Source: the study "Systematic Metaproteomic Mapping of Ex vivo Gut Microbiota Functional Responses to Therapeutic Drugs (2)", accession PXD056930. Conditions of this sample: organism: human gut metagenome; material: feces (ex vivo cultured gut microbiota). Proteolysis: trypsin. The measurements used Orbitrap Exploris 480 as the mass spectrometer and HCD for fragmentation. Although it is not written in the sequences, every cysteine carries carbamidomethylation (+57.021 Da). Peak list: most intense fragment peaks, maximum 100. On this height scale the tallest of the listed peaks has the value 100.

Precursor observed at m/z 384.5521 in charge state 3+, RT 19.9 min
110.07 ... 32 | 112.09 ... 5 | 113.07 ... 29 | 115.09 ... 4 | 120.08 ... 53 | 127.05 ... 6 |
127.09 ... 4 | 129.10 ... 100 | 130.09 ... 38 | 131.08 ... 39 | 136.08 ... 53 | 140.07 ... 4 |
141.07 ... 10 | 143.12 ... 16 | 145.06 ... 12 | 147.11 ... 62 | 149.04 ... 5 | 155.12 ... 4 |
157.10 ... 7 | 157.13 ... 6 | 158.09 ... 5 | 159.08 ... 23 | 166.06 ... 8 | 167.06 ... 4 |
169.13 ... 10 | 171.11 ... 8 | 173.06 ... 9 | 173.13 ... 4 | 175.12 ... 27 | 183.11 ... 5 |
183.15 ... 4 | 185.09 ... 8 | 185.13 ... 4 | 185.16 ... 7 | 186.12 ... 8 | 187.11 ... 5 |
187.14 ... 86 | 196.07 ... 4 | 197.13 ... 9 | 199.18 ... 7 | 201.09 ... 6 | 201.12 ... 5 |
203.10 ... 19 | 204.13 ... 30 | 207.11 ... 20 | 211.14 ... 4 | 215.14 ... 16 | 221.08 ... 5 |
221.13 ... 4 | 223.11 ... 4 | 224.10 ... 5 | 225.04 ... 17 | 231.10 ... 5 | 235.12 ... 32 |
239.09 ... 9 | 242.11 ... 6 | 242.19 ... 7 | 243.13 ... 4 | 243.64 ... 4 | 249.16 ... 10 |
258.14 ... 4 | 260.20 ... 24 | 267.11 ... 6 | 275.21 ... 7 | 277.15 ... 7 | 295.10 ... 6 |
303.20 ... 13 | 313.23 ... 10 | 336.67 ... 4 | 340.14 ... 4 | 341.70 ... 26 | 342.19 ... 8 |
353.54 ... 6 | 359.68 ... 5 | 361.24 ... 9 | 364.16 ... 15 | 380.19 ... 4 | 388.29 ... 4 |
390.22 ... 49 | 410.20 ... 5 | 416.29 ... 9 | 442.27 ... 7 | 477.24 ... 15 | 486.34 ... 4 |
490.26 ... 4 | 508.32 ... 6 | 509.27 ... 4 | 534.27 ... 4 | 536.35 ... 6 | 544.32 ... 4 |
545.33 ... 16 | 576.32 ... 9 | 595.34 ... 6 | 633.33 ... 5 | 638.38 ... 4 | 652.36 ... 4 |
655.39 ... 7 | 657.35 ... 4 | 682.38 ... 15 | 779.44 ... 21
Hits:
  GTTIPHEIVGK 99%
Modified residues: none
Error: -0.1 ppm
Intensity explained: 42%
Measured neutral mass: 1150.634 Da
Matched peaks:
147.11 → y1
204.13 → y2
303.20 → y3
416.29 → y4
545.33 → y5
682.38 → y6
341.70 → y6^2+
779.44 → y7
390.22 → y7^2+
159.08 → b2
129.10 → y1-18
130.09 → y1-17
186.12 → y2-18
187.11 → y2-17
141.07 → b2-18
242.11 → b3-18
359.68 → b7-18^2+
131.08 → a2
364.16 → int(PHE)
380.19 → int(HEI)
477.24 → int(IPHE)
576.32 → int(PHEIV)
633.33 → int(PHEIVG)
110.07 → imm H